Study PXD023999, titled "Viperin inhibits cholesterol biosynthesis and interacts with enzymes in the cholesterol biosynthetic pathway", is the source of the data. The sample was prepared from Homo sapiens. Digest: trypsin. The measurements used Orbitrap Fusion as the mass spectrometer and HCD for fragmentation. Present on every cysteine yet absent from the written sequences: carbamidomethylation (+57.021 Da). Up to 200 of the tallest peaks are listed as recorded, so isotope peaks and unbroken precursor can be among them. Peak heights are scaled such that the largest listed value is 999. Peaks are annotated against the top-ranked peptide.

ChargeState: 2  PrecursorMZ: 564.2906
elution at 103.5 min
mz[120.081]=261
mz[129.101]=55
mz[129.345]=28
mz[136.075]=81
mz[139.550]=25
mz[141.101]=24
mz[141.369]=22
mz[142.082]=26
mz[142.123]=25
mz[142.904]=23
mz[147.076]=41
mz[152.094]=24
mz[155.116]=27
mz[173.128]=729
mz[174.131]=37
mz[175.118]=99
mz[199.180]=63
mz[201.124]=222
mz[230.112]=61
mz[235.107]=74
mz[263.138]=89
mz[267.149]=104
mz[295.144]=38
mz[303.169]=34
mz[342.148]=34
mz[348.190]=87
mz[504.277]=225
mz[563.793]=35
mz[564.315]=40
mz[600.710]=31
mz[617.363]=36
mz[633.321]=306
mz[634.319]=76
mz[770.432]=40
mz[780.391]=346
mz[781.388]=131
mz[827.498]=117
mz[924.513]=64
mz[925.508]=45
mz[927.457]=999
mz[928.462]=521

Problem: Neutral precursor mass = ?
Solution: The value is 1126.567 Da, the product of (m/z − 1.00728) and 2.

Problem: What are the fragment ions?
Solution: 175.12 (y1) | 504.28 (y4) | 633.32 (y5) | 780.39 (y6) | 927.46 (y7) | 201.12 (b2) | 348.19 (b3) | 173.13 (a2) | 267.15 (internal-FF-CO) | 295.14 (internal-FF) | 120.08 (immonium F) | 174.13 (a2+i) | 634.32 (y5+i) | 781.39 (y6+i) | 928.46 (y7+i)

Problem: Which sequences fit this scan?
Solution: {"TVFFESLER": 0.99}

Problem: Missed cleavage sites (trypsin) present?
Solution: No missed cleavages.

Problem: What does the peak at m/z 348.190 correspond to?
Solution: The ion observed at m/z 348.190 is b3. It represents the first 3 residues (TVF), charge 1+.